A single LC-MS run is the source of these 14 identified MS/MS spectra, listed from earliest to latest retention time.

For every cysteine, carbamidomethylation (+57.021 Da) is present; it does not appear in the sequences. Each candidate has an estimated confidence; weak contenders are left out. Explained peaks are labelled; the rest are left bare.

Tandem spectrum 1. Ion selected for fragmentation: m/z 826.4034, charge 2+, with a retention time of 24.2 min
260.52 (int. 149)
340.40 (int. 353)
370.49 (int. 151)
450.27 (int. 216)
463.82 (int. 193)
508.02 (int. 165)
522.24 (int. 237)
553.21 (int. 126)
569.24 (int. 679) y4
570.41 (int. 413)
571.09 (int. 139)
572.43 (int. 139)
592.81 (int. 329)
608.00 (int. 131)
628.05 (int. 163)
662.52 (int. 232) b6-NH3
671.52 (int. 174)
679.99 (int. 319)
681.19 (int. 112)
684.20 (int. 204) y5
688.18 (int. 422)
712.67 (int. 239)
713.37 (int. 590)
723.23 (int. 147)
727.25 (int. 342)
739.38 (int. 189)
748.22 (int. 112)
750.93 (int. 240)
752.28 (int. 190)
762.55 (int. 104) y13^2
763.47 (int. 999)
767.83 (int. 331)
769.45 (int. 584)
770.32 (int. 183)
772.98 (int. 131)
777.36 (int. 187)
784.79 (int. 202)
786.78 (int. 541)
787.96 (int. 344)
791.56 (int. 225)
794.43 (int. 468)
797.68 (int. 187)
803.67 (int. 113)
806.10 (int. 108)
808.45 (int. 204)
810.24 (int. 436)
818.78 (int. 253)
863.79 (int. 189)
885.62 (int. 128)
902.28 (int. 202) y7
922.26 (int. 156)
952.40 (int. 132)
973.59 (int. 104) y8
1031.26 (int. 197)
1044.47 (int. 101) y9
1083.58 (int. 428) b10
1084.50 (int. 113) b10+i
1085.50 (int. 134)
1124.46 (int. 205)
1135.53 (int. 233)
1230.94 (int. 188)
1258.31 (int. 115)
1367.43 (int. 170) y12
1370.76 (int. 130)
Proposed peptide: KRHGEAAFADYCAR
Probability correct: 90%

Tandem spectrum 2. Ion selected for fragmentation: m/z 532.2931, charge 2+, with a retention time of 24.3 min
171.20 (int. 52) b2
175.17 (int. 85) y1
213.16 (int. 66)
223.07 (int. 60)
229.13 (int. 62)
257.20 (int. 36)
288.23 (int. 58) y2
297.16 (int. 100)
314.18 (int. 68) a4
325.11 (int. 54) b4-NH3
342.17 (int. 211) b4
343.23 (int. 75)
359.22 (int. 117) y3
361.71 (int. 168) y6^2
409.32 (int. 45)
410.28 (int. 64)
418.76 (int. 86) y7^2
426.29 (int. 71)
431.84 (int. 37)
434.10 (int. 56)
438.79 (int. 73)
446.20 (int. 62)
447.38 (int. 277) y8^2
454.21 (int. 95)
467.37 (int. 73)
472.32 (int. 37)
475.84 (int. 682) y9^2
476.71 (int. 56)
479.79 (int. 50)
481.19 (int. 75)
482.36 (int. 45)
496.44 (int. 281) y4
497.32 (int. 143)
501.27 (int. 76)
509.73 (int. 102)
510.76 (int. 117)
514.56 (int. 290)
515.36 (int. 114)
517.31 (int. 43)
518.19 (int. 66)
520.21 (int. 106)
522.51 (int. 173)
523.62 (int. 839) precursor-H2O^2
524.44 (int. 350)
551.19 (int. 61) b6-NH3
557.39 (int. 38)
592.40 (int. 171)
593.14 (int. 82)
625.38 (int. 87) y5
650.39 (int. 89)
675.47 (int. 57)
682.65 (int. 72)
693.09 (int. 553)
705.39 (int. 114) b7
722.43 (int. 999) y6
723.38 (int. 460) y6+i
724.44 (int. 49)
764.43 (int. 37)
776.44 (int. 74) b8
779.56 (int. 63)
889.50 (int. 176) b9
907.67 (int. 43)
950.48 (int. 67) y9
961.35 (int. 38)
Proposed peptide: IGGNPEHAIR
Probability correct: 99%

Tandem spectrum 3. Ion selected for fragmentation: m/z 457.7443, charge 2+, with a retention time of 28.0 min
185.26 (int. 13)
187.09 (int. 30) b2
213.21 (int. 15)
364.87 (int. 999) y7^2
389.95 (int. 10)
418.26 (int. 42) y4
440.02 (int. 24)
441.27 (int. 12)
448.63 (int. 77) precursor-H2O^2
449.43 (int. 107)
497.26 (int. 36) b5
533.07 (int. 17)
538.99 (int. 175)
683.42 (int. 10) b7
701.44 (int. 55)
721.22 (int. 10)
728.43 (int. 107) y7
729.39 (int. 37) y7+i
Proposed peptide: GEPNVSVGR
Probability correct: 90%

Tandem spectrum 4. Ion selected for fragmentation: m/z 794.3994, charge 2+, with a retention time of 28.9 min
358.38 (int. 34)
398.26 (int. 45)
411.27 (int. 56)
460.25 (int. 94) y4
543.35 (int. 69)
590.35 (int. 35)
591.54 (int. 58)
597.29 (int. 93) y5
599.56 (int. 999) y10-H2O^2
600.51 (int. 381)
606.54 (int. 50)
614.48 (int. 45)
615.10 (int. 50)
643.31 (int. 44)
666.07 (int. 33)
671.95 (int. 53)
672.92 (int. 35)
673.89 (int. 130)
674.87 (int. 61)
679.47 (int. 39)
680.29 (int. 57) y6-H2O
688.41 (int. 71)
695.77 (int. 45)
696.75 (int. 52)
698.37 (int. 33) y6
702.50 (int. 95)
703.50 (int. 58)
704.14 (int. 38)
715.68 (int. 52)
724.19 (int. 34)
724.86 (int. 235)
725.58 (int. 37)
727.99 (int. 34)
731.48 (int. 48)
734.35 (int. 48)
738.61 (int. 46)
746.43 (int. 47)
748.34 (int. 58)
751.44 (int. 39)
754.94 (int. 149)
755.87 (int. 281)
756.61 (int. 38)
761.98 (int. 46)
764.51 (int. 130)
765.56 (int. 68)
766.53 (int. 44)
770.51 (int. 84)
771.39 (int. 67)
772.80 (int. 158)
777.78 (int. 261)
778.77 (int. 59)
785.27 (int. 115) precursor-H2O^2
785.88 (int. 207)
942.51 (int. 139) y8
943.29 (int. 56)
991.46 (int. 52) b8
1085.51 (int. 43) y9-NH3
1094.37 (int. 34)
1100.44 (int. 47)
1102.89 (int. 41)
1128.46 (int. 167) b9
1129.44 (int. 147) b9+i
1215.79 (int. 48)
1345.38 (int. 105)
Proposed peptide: SRELCPFTHPSTR
Probability correct: 99%

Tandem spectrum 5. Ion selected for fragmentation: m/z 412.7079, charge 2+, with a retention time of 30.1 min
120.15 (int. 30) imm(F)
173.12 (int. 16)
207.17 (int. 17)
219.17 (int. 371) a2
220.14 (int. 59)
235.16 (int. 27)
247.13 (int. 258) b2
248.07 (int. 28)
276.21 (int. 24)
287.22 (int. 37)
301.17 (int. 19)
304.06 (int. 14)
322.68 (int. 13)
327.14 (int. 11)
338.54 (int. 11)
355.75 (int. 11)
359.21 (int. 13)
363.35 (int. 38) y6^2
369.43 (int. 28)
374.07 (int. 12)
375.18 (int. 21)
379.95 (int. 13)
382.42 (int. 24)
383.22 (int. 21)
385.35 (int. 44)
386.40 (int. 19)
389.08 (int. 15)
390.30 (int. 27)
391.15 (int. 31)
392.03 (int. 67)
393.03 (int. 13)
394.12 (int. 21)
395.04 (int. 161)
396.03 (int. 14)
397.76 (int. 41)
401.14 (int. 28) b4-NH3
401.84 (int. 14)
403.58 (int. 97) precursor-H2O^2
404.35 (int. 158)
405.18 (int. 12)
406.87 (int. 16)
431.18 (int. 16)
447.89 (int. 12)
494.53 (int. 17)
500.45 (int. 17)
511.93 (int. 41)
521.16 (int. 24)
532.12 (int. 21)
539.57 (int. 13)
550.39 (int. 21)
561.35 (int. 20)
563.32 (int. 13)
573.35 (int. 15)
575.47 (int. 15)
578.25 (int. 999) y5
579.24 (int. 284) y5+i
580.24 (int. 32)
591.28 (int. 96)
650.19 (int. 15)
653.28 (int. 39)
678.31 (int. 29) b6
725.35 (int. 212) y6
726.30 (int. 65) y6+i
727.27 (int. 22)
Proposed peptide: VFGNMEK
Probability correct: 99%

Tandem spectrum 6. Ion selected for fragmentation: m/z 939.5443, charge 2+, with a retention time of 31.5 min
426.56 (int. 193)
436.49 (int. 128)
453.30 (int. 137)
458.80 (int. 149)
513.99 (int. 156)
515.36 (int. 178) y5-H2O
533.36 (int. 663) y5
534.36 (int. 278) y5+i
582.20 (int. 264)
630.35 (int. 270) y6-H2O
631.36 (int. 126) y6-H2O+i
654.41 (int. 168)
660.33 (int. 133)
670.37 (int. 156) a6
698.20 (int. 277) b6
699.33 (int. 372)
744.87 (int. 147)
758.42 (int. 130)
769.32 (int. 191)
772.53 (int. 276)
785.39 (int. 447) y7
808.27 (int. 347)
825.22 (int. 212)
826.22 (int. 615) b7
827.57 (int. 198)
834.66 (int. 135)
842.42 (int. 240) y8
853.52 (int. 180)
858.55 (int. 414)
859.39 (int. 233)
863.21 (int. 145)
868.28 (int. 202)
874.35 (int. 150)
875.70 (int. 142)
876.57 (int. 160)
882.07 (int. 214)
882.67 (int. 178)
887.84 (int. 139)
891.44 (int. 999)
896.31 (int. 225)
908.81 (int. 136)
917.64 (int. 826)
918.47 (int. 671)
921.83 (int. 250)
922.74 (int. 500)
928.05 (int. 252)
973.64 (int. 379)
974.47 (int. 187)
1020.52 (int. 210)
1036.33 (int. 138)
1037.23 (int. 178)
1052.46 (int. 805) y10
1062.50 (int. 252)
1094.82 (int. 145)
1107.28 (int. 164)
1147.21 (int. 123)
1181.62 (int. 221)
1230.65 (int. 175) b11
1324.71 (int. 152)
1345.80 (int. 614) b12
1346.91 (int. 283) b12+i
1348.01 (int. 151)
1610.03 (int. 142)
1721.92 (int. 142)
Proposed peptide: TRVVLEKPIGHDLASSR
Probability correct: 90%

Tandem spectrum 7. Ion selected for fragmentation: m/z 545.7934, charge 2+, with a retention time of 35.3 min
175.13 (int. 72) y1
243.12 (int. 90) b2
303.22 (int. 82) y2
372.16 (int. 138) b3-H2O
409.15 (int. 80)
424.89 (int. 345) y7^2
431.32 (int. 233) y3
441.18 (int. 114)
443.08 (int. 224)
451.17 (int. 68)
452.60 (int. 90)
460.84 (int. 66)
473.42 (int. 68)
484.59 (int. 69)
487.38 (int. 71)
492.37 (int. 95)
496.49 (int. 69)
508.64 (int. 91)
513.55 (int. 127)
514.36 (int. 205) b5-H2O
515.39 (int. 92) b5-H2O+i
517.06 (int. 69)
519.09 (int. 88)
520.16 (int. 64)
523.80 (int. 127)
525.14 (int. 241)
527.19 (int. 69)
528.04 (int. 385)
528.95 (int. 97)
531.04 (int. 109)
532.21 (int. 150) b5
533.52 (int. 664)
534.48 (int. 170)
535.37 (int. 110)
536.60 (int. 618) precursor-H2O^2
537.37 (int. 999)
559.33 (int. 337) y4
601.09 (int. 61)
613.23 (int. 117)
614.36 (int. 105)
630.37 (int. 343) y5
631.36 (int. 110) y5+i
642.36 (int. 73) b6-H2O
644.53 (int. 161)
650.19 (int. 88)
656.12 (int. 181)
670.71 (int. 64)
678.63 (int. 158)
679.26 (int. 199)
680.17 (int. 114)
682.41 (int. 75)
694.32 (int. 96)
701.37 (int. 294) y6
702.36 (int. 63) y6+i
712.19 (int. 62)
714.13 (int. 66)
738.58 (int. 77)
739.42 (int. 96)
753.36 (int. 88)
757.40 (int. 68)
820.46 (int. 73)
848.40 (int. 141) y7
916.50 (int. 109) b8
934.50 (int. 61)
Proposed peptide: ELFAAQQQR
Probability correct: 99%

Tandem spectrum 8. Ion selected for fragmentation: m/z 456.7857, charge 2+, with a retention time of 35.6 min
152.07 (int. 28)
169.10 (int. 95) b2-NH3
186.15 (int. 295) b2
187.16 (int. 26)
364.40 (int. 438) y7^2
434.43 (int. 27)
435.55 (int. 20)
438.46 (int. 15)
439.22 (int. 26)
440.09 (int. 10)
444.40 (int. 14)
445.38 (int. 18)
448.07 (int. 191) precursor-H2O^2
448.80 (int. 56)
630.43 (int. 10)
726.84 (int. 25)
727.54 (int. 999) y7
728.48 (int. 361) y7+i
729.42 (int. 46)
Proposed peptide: GQPSVILAK
Probability correct: 90%

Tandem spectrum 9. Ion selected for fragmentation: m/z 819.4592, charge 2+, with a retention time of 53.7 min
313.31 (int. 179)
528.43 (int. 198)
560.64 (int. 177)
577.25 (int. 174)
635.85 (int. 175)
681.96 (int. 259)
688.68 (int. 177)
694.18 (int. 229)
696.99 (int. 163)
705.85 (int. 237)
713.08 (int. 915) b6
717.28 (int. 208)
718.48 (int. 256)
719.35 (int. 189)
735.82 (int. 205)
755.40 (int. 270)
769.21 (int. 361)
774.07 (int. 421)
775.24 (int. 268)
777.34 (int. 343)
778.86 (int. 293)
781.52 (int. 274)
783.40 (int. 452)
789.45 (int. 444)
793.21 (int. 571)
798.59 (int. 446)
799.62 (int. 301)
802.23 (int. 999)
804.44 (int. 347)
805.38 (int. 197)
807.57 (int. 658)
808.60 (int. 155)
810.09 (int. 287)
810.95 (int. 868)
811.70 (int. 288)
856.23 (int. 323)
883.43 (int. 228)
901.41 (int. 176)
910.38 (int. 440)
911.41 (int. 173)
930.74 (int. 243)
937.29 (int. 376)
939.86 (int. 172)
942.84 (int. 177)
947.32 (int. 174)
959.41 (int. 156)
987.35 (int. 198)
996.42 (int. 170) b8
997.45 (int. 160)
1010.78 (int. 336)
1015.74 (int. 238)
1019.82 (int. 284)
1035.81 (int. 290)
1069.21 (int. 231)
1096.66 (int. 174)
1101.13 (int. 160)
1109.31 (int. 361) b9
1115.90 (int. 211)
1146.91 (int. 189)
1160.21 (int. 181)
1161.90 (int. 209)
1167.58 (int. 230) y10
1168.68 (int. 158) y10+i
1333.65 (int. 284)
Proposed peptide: RQGENQPWLIAGIR
Probability correct: 90%

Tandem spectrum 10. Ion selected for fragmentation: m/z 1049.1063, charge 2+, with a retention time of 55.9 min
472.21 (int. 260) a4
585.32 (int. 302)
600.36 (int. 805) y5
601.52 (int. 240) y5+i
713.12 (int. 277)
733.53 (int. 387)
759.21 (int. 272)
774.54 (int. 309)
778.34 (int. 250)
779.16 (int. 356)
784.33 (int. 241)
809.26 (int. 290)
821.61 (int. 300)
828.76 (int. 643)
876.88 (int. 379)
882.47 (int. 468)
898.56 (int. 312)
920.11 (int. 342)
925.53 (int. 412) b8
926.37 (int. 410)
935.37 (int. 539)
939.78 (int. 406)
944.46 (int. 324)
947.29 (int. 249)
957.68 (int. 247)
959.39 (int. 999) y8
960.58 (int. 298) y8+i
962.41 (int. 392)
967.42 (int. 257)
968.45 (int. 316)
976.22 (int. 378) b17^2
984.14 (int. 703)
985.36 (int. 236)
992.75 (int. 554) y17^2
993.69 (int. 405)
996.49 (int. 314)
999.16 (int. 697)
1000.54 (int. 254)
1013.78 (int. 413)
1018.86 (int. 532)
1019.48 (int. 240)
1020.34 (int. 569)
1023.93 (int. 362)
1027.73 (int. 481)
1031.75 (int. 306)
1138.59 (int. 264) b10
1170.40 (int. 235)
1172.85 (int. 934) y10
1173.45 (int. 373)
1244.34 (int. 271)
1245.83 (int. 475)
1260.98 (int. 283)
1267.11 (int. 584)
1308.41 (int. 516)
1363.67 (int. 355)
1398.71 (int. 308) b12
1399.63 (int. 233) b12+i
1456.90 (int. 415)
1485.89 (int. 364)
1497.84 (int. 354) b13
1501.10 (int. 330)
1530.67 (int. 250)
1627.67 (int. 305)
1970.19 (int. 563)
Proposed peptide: LKEELQLANVMEVPRVTK
Probability correct: 90%

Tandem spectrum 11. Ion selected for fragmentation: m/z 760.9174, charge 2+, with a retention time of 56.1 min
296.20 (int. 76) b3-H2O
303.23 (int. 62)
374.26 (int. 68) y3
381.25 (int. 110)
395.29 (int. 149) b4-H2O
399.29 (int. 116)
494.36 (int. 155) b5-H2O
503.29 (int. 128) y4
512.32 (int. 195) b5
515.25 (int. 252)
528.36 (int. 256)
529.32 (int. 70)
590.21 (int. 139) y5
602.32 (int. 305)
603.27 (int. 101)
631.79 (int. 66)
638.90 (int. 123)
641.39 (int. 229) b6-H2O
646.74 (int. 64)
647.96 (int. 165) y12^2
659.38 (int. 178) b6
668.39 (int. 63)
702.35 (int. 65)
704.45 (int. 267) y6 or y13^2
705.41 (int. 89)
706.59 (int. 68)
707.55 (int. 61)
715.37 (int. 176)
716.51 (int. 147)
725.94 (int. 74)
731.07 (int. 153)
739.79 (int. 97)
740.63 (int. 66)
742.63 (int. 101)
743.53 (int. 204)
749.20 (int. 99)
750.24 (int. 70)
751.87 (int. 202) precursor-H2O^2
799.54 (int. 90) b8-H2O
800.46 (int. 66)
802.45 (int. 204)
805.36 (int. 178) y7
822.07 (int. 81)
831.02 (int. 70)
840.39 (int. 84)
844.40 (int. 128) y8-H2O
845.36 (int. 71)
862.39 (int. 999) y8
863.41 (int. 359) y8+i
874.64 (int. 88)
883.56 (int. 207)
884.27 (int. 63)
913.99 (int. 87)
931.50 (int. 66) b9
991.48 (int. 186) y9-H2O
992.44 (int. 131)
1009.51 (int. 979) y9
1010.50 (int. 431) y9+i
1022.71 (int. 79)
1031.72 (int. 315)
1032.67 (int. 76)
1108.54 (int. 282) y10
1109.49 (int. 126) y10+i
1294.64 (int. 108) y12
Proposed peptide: LISVVFGTNSEQAR
Probability correct: 99%

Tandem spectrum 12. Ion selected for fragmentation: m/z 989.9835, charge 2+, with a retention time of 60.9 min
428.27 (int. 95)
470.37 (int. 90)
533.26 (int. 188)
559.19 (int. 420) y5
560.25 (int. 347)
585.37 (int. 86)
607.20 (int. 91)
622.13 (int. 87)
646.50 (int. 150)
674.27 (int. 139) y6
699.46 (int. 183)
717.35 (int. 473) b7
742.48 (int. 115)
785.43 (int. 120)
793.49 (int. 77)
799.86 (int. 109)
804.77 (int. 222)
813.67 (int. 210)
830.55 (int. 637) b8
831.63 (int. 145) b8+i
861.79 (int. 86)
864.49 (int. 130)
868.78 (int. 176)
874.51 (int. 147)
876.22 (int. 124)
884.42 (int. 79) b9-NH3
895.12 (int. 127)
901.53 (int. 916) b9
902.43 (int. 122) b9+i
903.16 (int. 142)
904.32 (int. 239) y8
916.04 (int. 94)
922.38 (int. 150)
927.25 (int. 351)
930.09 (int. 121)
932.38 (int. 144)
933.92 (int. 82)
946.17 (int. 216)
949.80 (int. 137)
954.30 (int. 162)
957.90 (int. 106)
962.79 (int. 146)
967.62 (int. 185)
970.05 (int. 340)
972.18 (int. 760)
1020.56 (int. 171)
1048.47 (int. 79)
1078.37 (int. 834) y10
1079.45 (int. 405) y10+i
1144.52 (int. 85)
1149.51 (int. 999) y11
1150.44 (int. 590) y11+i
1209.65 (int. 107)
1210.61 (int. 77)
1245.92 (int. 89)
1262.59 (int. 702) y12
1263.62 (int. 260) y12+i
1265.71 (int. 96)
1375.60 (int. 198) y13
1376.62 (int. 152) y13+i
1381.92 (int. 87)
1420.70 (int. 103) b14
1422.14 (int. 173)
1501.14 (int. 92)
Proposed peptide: AAGYQLLIASSDDDPASER
Probability correct: 90%

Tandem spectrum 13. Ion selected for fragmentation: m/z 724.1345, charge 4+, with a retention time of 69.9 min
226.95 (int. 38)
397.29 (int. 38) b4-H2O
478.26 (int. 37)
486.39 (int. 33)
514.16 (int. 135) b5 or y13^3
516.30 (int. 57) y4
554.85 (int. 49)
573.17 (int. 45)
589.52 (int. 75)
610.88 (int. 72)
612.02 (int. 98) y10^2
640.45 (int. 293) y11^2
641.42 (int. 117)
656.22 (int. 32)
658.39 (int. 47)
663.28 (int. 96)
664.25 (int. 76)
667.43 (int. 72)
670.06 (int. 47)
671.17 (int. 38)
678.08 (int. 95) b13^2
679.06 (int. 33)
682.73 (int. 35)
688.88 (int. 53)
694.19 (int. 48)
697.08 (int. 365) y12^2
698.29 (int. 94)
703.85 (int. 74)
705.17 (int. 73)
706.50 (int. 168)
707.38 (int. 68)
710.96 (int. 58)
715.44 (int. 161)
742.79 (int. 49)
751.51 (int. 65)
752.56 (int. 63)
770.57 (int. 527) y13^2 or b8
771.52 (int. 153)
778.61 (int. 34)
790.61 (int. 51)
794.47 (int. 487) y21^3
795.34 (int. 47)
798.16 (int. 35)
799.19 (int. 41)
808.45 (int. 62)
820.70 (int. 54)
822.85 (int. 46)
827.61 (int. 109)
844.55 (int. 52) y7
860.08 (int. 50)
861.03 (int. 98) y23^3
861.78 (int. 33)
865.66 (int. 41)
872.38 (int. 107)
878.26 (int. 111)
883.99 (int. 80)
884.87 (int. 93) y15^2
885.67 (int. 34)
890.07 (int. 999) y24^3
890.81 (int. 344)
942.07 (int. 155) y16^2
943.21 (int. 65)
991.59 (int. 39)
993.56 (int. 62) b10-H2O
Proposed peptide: LLSTVAGQKIDEVFIGSCMTNIGHFR
Probability correct: 90%

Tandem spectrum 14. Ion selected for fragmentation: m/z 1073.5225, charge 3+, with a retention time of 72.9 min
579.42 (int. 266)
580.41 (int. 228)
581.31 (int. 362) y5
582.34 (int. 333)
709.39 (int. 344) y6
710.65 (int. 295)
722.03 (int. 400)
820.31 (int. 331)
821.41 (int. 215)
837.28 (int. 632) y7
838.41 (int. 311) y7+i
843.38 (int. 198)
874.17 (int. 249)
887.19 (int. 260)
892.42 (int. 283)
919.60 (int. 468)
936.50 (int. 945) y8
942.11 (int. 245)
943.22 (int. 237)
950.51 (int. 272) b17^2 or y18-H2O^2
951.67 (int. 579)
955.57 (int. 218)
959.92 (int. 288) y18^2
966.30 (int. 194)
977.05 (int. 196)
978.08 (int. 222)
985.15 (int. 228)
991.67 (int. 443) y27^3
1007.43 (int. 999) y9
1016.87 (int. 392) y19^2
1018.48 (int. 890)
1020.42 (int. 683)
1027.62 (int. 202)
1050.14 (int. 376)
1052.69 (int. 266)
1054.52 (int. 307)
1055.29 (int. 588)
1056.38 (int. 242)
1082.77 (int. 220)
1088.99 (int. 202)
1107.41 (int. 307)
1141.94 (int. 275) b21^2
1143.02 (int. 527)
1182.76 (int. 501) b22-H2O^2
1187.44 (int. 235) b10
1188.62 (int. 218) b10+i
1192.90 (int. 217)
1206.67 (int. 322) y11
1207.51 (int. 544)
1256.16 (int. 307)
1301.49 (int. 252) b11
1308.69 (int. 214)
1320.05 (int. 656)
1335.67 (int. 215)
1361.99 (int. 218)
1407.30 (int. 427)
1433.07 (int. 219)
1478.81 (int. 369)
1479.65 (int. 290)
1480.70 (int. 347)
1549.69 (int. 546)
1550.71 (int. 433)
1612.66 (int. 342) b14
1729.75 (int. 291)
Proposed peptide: FVYGGEYHAYNPDVVSTLQAAVQQGDYAR
Probability correct: 90%

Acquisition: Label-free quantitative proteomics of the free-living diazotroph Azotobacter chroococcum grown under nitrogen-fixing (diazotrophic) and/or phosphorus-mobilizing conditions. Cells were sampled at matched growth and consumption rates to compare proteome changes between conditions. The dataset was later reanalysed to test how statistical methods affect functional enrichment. Conditions of this sample: organism: Azotobacter chroococcum; strain: NCIMB 8003; material: cells. Enzymatic digestion was performed using trypsin. MS2 spectra: CID, acquired on Orbitrap Fusion. Fragments were measured at unit resolution, so match them within 0.5 m/z.